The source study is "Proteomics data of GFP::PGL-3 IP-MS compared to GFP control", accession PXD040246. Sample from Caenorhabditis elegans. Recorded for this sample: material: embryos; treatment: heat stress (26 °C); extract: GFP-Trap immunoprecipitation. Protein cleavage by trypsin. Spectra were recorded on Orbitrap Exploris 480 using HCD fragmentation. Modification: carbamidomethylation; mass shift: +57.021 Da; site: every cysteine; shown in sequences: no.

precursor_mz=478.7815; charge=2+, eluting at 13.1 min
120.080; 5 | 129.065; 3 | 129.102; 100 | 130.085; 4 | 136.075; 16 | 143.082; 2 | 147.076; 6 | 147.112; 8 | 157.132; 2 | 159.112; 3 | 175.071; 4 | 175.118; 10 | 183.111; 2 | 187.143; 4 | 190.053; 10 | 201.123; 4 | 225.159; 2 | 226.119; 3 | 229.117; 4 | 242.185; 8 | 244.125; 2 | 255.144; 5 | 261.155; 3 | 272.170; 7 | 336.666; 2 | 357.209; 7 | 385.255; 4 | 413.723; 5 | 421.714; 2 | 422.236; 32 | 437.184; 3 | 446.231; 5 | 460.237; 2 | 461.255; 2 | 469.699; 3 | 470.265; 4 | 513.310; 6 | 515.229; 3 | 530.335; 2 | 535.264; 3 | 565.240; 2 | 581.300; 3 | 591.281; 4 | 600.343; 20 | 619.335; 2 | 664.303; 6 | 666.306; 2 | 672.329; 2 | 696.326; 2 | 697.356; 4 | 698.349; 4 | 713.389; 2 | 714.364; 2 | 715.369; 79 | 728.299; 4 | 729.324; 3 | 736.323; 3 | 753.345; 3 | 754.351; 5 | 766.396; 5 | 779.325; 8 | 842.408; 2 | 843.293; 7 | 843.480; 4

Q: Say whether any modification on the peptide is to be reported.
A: No, none.

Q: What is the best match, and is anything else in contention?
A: LKDSQLPR
Chance of being right: 0.99

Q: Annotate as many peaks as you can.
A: 175.118 -> y1; 225.159 -> b2-NH3; 242.185 -> b2; 255.144 -> y2-NH3; 272.170 -> y2; 357.209 -> b3; 385.255 -> y3; 413.723 -> y7-NH3^2; 422.236 -> y7^2; 470.265 -> p-NH3^2; 513.310 -> y4; 600.343 -> y5; 697.356 -> y6-H2O; 698.349 -> y6-NH3; 715.369 -> y6

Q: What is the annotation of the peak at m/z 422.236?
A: For m/z 422.236, the assignment is y7^2: the last 7 residues (KDSQLPR), charge 2+.

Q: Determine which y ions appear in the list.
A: y1, y2, y3, y4, y5, y6 and y7.

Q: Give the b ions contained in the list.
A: b2 and b3.

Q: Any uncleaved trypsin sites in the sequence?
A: The enzyme failed to cut after K2, giving a count of 1.